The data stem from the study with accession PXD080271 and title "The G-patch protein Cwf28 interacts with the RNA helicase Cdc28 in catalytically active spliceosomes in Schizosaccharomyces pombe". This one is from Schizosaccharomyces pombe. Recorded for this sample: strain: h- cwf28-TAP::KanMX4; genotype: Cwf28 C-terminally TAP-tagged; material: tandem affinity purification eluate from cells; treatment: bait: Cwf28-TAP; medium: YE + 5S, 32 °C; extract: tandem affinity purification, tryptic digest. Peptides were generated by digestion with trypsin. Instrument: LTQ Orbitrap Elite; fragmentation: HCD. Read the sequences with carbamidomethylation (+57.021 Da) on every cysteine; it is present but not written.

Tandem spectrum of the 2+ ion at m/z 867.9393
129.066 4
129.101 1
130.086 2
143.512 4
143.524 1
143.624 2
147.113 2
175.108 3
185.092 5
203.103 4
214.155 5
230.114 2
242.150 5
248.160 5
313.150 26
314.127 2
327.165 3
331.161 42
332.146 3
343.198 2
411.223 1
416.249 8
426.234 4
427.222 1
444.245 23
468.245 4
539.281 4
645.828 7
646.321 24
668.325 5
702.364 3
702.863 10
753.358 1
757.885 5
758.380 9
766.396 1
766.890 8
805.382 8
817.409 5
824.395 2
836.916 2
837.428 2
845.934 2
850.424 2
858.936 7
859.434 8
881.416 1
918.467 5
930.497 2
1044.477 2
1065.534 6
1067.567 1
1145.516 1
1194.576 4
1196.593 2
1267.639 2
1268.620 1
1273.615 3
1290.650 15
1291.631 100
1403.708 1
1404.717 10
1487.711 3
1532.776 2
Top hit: TTQLPQ[Deamidated]FLHEAGYTK
How sure: firm
Alternative assignments: n/a
Modified residues: deamidation on Q6
Calculated mass: 1733.8625 Da
Matched intensity: 87%
Cleavages seen: 13 of 14
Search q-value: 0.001
Protein's organism: Schizosaccharomyces pombe
Observed mass: 1733.864 Da
Residues the ladder does not order: none
Fragment matches:
129.066: int(AG)
129.101: y1-H2O
130.086: y1-NH3
147.113: y1
175.108: a2
185.092: b2-H2O
203.103: b2
214.155: int(QL-CO)
230.114: int(TQ)
242.150: int(QL)
248.160: y2
313.150: b3-H2O
331.161: b3
343.198: int(TQL)
411.223: y3
416.249: a4
426.234: b4-H2O
427.222: b4-NH3
444.245: b4
468.245: y4
539.281: y5
646.321: y11++
668.325: y6
702.863: y12++
753.358: int(PQ[Deamidated]FLHE)
757.885: y13-H2O++
758.380: y13-NH3++
766.890: y13++
805.382: y7
817.409: b7
858.936: precursor-H2O++
859.434: precursor-H2O++ isotope
918.467: y8
930.497: b8
1065.534: y9
1194.576: y10
1196.593: b10
1267.639: b11
1273.615: y11-H2O
1291.631: y11
1404.717: y12
1487.711: b13
1532.776: y13